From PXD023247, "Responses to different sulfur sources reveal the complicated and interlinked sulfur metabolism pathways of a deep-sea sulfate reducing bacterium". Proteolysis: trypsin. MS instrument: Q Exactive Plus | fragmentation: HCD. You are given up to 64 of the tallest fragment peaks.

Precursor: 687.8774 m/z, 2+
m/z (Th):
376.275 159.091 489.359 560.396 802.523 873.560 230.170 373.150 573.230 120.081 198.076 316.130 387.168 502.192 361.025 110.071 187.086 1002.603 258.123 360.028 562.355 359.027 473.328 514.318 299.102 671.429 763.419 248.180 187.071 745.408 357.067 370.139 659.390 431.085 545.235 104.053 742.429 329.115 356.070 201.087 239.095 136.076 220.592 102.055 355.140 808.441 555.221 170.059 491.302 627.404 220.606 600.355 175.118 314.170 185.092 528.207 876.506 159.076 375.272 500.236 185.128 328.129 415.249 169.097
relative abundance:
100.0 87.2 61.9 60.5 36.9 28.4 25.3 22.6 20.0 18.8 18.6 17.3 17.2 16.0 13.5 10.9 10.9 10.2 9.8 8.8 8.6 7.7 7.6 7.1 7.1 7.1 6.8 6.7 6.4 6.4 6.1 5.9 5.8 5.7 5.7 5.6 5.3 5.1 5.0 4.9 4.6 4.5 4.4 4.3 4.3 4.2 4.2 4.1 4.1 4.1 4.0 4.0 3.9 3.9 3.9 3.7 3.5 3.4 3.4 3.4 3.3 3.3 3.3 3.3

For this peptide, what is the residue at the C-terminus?
K (lysine).

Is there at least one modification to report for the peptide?
Reportable modification: yes; a TMT 6/10/11-plex tag on K10.

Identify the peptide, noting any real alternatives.
DAWEALEALK(tmt) [99%]

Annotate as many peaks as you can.
| m/z | ion |
|---|---|
| 102.06 | imm(E) |
| 159.08 | a2 |
| 159.09 | imm(W) |
| 185.13 | AL internal |
| 187.07 | b2 |
| 201.09 | EA internal |
| 230.17 | whole tag |
| 258.12 | AW internal |
| 314.17 | EAL internal |
| 316.13 | WE internal |
| 355.14 | b3-H2O |
| 373.15 | b3 |
| 376.28 | y1 |
| 387.17 | AWE internal |
| 489.36 | y2 |
| 502.19 | b4 |
| 545.24 | a5 |
| 555.22 | b5-H2O |
| 560.40 | y3 |
| 573.23 | b5 |
| 671.43 | y4-H2O |
| 802.52 | y5 |
| 873.56 | y6 |
| 1002.60 | y7 |

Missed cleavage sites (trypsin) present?
None.

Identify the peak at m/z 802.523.
m/z 802.523 is due to y5, that is, the last 5 residues (LEALK), charge 1+.

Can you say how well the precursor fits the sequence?
The calculated m/z comes out at 687.8770, for an error of +0.6 ppm.